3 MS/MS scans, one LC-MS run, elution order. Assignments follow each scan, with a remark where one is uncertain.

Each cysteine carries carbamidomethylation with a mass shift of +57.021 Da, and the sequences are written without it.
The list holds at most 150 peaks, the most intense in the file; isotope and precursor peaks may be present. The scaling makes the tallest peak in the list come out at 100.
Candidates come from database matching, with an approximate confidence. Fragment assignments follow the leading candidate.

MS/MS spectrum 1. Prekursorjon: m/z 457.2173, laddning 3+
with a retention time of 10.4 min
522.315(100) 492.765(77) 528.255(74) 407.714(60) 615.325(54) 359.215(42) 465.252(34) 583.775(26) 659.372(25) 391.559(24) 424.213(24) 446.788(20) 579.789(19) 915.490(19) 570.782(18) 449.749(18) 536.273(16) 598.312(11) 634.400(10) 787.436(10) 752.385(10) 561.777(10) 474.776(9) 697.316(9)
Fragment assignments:
m/z 522.315: y4+
m/z 659.372: y5+ +H
m/z 787.436: y6+ +Q
m/z 915.490: y7+ +Q
m/z 492.765: y8-H3PO4++
m/z 536.273: y9-H3PO4++
m/z 579.789: y10-H3PO4++
m/z 424.213: b8-H3PO4++
Putative peptide: ISSS[Phospho]QQHPHLR [0.80]; else ISS[Phospho]SQQHPHLR [0.15]
The doubt is over which residue is modified.

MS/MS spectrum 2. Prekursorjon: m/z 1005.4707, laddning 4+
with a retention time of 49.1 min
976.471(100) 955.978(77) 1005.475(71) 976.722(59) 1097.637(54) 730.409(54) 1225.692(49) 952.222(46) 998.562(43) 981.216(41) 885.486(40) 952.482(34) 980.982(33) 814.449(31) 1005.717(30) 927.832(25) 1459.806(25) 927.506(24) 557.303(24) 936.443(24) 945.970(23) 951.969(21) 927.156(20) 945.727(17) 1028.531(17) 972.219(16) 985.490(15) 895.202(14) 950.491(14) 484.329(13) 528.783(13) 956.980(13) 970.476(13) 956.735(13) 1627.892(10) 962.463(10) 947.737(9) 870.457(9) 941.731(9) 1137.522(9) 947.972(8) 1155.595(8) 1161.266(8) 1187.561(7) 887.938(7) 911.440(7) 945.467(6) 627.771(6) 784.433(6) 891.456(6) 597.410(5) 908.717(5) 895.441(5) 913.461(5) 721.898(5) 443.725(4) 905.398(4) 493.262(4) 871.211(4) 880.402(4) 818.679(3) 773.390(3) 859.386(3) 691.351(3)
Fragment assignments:
m/z 557.303: y5+
m/z 784.433: y7+ +NL
m/z 885.486: y8+ +T
m/z 998.562: y9+ +I
m/z 1097.637: y10+ +V
m/z 1225.692: y11+ +Q
m/z 1459.806: y13+ +PH
m/z 730.409: y13++
m/z 1627.892: y15+ +PA
m/z 814.449: y15++
m/z 927.156: y24+++
m/z 721.898: y13-NH3++
m/z 980.982: prec-H3PO4++++
m/z 1005.475: prec++++
m/z 1005.717: prec++++ M+1
Putative peptide: SSTS[Phospho]PCGTSKS[Phospho]PNREWEVLQPAPHQVITNLPEGVR [0.20]; else S[Phospho]STSPCGTSKS[Phospho]PNREWEVLQPAPHQVITNLPEGVR [0.15]; else S[Phospho]STS[Phospho]PCGTSKSPNREWEVLQPAPHQVITNLPEGVR [0.10]; else SS[Phospho]TSPCGTSKS[Phospho]PNREWEVLQPAPHQVITNLPEGVR [0.05]; else other [0.50]
The doubt is over which residue is modified.

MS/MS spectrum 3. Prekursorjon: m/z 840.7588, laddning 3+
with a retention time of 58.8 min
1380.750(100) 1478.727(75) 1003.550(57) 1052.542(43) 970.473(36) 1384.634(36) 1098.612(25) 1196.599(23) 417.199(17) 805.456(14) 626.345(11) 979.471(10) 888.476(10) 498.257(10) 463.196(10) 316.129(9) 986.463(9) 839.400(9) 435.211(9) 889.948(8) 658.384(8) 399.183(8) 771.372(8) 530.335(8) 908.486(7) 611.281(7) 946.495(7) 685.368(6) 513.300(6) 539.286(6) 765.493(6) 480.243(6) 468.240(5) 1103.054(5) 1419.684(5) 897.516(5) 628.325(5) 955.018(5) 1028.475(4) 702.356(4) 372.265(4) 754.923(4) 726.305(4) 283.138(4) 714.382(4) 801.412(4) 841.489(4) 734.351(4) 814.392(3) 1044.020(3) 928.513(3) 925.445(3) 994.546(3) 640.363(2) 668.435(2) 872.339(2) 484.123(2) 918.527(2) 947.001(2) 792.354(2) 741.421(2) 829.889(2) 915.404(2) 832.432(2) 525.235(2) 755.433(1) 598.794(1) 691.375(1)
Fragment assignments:
m/z 611.281: y5+
m/z 726.305: y6+ +D
m/z 986.463: y8+ +FL
m/z 598.794: y10++ +PL
m/z 1478.727: y13+ +PGQ
m/z 889.948: y16++ +ATK
m/z 946.495: y17++ +I
m/z 1052.542: y19++ +PD
m/z 1103.054: y20++ +T
m/z 417.199: b4+
m/z 1196.599: b12+
m/z 513.300: y5-H3PO4+
m/z 628.325: y6-H3PO4+
m/z 741.421: y7-H3PO4+
m/z 888.476: y8-H3PO4+
m/z 1098.612: y10-H3PO4+
m/z 1380.750: y13-H3PO4+
m/z 754.923: y14-H3PO4++
m/z 805.456: y15-H3PO4++
m/z 897.516: y17-H3PO4++
m/z 955.018: y18-H3PO4++
m/z 1003.550: y19-H3PO4++
m/z 1044.020: y19-NH3++
m/z 399.183: b4-H2O+
m/z 702.356: b14-H2O++
m/z 832.432: b16-H2O++
m/z 283.138: int(PGQ)
m/z 498.257: int(PDIAT)
m/z 626.345: int(PDIATK)
m/z 947.001: y17++ M+1
Putative peptide: DSITPDIATKPGQPLFLDSIS[Phospho]PK [0.80]; else DSITPDIATKPGQPLFLDS[Phospho]ISPK [0.15]
The doubt is over which residue is modified.

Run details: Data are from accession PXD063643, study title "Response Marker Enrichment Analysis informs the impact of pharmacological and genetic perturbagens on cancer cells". Organism of origin: Homo sapiens. This study builds and validates an enrichment method, Response Marker Enrichment Analysis, for inferring the effects of drugs on cancer cells from proteomics data. In this phosphoproteomics set, three acute myeloid leukaemia cell lines (P31/FUJ, MV4-11, HL-60) were treated with cytarabine for 2, 6 or 24 hours or left as controls, in triplicate, to build compound activity marker signatures. Sample conditions: strain: P31/FUJ; material: acute myeloid leukaemia cell line cells; health: acute myeloid leukaemia; treatment: cytarabine; dose: 2 µM; time: 6 h; extract: phosphopeptide enrichment (TiO2). The protein sample was treated with trypsin for digestion. Which instrument? Q Exactive.